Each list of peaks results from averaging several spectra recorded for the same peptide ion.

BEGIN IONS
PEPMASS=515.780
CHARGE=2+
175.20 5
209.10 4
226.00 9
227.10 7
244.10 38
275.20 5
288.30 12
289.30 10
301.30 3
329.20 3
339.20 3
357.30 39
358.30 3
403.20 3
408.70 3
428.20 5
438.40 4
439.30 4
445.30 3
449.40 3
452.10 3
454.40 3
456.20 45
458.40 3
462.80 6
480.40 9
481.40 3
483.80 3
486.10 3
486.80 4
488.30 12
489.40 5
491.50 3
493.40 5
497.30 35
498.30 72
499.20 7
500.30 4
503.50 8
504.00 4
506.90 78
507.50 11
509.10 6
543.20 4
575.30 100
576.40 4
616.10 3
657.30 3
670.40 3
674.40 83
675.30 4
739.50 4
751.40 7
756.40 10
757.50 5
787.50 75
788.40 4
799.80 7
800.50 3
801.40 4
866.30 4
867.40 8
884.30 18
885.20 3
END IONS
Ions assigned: 275.20 is y2 +QK, 488.30 is y4 +NV, 575.30 is y5 +S, 288.30 is y5²⁺, 674.40 is y6 +V, 787.50 is y7 +L, 244.10 is b2 +DQ, 357.30 is b3 +L, 456.20 is b4 +V, 543.20 is b5 +S, 657.30 is b6 +N, 756.40 is b7 +V, 226.00 is b2-H2O, 339.20 is b3-H2O, 867.40 is b8-NH3, 329.20 is a3, 506.90 is prec-H2O²⁺, 358.30 is b3+i, 489.40 is y4+i, 576.40 is y5+i, 675.30 is y6+i, 757.50 is b7+i, 788.40 is y7+i
Proposed sequence: DQLVSNVQK, probability 99%
Mods: none | Explained intensity: 65% | Cleavages seen: 6 of 8

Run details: Biological source: Schizosaccharomyces pombe. Which fragmentation method? CID. MS2 resolution: low (0.5 m/z tolerance).